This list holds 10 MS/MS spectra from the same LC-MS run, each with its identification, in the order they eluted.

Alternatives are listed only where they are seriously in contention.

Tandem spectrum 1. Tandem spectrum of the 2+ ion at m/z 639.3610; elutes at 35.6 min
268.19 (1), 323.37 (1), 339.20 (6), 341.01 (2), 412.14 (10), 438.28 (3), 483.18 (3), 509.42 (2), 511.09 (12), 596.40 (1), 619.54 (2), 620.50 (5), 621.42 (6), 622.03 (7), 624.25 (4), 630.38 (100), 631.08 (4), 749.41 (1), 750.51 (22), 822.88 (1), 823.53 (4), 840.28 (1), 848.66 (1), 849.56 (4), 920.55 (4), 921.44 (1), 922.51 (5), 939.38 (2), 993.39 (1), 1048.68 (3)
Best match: QTQAVLQAVADK[+6.0201]
ID confidence: 99%
Marked peaks: {"y2": 268.19, "y3": 339.20, "b4-NH3": 412.14, "y4": 438.28, "y5": 509.42, "b5-NH3": 511.09, "y6-NH3": 620.50, "b6-NH3": 624.25, "prec-H2O^2": 630.38, "y7": 750.51, "b8-NH3": 823.53, "y8": 849.56, "y9": 920.55, "y9 iso1": 921.44, "b9-NH3": 922.51, "y10": 1048.68}

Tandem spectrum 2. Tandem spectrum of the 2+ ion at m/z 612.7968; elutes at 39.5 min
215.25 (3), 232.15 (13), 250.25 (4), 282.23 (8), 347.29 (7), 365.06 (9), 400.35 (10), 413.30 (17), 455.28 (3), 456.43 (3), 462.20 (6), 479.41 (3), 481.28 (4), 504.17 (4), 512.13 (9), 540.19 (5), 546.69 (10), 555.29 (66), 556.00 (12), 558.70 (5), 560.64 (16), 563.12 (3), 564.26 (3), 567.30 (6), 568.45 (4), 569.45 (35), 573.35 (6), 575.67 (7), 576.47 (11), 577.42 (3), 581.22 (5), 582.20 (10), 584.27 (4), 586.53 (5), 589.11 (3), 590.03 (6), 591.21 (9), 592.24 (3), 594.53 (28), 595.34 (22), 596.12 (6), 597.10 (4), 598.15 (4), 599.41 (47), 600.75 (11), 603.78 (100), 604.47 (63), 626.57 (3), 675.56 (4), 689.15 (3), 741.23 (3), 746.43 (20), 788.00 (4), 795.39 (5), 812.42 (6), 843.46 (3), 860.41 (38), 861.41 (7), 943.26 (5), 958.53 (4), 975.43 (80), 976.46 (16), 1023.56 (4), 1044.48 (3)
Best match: DK[+6.0201]DNFWMTR[+6.0201]
ID confidence: 99%
Marked peaks: {"b2-H2O": 232.15, "b2": 250.25, "y2": 282.23, "b3-H2O": 347.29, "y3": 413.30, "b4-NH3": 462.20, "y8^2": 555.29, "y4": 599.41, "prec-H2O^2": 603.78, "y5": 746.43, "b6-NH3": 795.39, "b6": 812.42, "y6-NH3": 843.46, "y6": 860.41, "y6 iso1": 861.41, "y7-NH3": 958.53, "y7": 975.43, "y7 iso1": 976.46, "b8": 1044.48}

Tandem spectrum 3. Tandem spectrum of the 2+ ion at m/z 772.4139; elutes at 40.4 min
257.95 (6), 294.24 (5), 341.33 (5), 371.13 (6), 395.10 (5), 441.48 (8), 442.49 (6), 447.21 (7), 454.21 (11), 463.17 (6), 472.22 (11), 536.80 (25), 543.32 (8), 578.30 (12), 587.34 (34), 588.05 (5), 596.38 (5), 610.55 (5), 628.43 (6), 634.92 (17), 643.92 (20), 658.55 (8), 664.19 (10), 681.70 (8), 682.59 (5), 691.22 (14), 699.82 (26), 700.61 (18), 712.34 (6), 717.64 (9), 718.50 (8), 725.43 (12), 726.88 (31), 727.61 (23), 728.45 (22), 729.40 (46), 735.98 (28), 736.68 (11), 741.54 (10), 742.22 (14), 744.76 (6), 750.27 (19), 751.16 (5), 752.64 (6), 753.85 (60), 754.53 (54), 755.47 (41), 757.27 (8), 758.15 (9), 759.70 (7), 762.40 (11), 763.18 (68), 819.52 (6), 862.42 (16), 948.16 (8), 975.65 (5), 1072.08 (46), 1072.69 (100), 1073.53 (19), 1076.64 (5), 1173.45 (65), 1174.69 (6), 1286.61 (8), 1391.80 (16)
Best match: SGIITPIHEQWEK[+6.0201]
ID confidence: 99%
Marked peaks: {"b4": 371.13, "b5-H2O": 454.21, "b5": 472.22, "y8^2": 536.80, "y4-H2O or y9-H2O^2": 578.30, "y9^2": 587.34, "y4": 596.38, "y10-H2O^2": 634.92, "y10^2": 643.92, "y5": 725.43, "prec-H2O^2": 763.18, "b8": 819.52, "y6": 862.42, "y7": 975.65, "y8": 1072.69, "y8 iso1": 1073.53, "b10": 1076.64, "y9": 1173.45, "y10": 1286.61, "b12": 1391.80}

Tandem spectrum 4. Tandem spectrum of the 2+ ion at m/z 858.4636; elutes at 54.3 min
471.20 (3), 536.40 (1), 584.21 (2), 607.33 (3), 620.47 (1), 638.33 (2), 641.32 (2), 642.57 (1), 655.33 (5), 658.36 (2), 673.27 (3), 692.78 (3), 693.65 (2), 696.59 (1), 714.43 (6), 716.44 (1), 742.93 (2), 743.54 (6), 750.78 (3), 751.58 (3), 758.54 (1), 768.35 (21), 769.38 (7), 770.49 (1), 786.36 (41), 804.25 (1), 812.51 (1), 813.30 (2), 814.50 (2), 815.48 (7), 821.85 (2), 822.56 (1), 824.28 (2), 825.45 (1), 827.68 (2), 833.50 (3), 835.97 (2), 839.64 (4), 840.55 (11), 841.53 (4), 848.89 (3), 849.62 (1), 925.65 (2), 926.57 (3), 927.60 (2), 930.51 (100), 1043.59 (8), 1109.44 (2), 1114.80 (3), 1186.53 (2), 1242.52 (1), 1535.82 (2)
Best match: TLMQQALPPEAQQVR[+6.0201]
ID confidence: 99%
Marked peaks: {"y5": 607.33, "b6-H2O": 655.33, "b6": 673.27, "b7-H2O": 768.35, "b7": 786.36, "y7-H2O": 815.48, "y7": 833.50, "y8": 930.51, "y9": 1043.59, "b14": 1535.82}

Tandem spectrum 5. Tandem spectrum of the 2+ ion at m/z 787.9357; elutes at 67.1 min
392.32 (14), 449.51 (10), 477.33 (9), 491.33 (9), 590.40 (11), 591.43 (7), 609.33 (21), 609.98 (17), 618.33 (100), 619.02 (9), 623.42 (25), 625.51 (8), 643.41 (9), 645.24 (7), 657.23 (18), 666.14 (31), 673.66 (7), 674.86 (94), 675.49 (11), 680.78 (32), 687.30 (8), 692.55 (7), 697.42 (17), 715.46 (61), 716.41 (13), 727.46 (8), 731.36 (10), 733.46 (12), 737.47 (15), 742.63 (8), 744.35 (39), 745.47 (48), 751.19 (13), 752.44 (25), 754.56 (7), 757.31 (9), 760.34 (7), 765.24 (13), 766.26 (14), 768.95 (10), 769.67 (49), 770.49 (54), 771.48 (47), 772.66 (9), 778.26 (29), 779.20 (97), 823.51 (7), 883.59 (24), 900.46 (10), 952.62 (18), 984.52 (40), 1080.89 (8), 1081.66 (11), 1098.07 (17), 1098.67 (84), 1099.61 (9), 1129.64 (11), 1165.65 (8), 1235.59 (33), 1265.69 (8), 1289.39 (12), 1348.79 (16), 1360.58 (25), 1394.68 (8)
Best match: IILHNTMESLLER[+6.0201]
ID confidence: 99%
Marked peaks: {"b4": 477.33, "y10^2": 618.33, "y5": 623.42, "y11^2": 674.86, "b6": 692.55, "y12^2": 731.36, "y6": 752.44, "prec-H2O^2": 779.20, "b7": 823.51, "y7": 883.59, "b8": 952.62, "y8": 984.52, "y9": 1098.67, "y9 iso1": 1099.61, "y10": 1235.59, "b11": 1265.69, "y11": 1348.79, "b12": 1394.68}

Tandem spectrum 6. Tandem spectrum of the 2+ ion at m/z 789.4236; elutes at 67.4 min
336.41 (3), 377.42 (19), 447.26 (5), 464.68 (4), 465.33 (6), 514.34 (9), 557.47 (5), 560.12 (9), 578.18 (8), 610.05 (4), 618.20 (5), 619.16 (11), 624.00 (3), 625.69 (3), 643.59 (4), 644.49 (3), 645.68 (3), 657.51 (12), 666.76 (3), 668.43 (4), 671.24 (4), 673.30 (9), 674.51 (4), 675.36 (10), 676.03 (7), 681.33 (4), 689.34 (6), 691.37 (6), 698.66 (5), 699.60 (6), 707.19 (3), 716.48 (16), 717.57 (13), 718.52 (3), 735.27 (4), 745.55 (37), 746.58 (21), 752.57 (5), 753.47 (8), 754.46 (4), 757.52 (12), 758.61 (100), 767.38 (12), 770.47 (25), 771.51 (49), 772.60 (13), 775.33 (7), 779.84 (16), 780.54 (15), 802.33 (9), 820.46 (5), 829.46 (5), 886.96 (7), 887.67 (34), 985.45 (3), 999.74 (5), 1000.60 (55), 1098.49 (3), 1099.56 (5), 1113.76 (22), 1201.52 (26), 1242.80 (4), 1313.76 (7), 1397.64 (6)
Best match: TYAEILEPFHPVR[+6.0201]
ID confidence: 99%
Marked peaks: {"b3": 336.41, "y3": 377.42, "b4-H2O": 447.26, "b4": 465.33, "y4": 514.34, "y9^2": 557.47, "b5-H2O": 560.12, "b5": 578.18, "y11^2": 657.51, "b6-H2O": 673.30, "b6": 691.37, "y6": 758.61, "prec-H2O^2": 780.54, "b7-H2O": 802.33, "b7": 820.46, "y7": 887.67, "y8": 1000.60, "y9": 1113.76, "b10": 1201.52, "y10": 1242.80, "y11": 1313.76, "b12": 1397.64}

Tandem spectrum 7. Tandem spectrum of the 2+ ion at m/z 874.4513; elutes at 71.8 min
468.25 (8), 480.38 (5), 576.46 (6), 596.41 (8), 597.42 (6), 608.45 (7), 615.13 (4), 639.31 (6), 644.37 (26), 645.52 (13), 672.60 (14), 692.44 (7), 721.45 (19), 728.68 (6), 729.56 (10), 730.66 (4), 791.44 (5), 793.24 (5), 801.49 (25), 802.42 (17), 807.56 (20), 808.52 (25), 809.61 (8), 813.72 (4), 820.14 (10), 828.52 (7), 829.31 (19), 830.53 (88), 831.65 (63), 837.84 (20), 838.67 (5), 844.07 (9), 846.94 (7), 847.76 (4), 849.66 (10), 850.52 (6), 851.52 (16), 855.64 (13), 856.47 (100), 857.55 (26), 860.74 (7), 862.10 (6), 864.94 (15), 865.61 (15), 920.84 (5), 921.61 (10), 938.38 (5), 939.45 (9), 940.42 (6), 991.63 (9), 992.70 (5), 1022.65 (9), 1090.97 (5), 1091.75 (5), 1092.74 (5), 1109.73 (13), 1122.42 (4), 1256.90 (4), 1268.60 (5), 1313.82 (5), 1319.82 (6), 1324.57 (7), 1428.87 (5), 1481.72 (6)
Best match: FTAGDFSTTVIQNVNK[+6.0201]
ID confidence: 90%
Marked peaks: {"y4": 480.38, "y5": 608.45, "b6": 639.31, "y6": 721.45, "prec-H2O^2": 865.61, "y8": 921.61, "y9": 1022.65, "y10": 1109.73, "b12": 1268.60, "y13": 1428.87}

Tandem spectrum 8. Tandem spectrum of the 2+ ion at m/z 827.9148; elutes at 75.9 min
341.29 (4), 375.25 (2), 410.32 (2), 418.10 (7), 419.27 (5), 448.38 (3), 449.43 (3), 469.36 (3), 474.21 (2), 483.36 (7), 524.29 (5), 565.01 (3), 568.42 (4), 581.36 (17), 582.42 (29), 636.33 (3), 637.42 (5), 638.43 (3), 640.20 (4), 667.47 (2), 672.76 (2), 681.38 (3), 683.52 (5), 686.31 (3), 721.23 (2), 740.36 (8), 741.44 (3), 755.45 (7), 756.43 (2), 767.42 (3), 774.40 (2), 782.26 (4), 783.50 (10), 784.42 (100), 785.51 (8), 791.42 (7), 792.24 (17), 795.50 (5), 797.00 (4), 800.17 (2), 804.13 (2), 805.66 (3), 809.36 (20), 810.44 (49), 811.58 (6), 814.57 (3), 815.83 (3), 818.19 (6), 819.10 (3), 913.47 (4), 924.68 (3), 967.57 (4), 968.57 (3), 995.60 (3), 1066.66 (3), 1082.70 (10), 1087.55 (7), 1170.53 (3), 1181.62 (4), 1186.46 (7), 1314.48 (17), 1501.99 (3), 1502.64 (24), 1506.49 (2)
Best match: YFYVSAEQVVQGMK[+6.0201]
ID confidence: 99%
Marked peaks: {"y3": 341.29, "y4": 469.36, "b3": 474.21, "y5": 568.42, "y11-H2O^2": 582.42, "y6": 667.47, "y7": 795.50, "y9": 995.60, "y10": 1082.70, "b9": 1087.55, "y11": 1181.62, "b10": 1186.46, "b11": 1314.48, "b13": 1502.64}

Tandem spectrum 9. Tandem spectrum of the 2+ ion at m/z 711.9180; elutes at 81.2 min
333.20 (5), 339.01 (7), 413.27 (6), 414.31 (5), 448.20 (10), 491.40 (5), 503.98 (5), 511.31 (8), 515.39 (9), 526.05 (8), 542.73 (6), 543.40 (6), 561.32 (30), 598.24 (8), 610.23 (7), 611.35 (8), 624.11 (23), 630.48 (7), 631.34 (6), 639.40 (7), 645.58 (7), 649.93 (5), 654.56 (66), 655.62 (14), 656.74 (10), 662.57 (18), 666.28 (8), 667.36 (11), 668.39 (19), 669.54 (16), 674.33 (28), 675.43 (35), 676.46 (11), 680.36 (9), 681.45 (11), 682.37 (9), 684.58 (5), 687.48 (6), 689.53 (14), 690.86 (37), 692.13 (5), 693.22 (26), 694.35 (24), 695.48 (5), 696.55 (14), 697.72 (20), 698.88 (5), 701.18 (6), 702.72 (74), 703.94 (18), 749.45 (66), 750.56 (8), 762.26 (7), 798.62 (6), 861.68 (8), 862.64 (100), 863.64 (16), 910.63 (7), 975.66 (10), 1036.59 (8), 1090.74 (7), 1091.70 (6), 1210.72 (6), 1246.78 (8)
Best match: FGQDIISPLLSVK[+6.0201]
ID confidence: 99%
Marked peaks: {"b3": 333.20, "b4": 448.20, "b5-H2O": 543.40, "b5": 561.32, "y6": 662.57, "b6": 674.33, "prec-H2O^2": 702.72, "y7": 749.45, "y7 iso1": 750.56, "y8": 862.64, "y8 iso1": 863.64, "y9": 975.66, "y10": 1090.74, "y10 iso1": 1091.70}

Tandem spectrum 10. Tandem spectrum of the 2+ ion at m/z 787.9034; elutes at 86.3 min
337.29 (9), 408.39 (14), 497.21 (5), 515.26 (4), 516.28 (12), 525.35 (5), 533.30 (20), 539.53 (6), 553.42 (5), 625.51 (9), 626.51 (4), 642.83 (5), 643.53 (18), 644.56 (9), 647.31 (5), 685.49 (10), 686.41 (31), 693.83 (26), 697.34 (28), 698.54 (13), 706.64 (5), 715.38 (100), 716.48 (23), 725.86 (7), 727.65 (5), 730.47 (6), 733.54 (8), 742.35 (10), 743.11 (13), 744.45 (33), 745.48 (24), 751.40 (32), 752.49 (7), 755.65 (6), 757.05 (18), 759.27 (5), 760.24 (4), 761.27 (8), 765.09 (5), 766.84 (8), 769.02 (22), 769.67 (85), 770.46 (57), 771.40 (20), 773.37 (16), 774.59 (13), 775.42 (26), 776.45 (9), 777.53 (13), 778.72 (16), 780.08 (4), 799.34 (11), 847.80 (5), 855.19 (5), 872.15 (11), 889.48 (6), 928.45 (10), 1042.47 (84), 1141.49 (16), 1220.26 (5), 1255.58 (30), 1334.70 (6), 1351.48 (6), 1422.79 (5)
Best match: TSMNVNEIFMAIAK[+6.0201]
ID confidence: 99%
Marked peaks: {"y3": 337.29, "y4": 408.39, "b5-H2O": 515.26, "b5-NH3": 516.28, "b5": 533.30, "y5": 539.53, "b6": 647.31, "y6": 686.41, "y12^2": 693.83, "b7-NH3": 759.27, "prec-H2O^2": 778.72, "y7": 799.34, "b8": 889.48, "y8": 928.45, "y9": 1042.47, "y10": 1141.49, "y11": 1255.58, "b12-NH3": 1334.70, "b12": 1351.48, "b13": 1422.79}

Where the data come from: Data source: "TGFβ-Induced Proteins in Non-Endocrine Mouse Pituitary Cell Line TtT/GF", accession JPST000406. Sample species: Mus musculus. The sample: strain: TtT/GF; material: cultured cells; silac mix: vehicle (light) and SB431542 TGFβ receptor I inhibitor (heavy); fraction: fraction 9. Protease for the digest: trypsin. Measurements were performed with LTQ Orbitrap as the instrument. Fragment masses are of low resolution, good to about 0.5 m/z.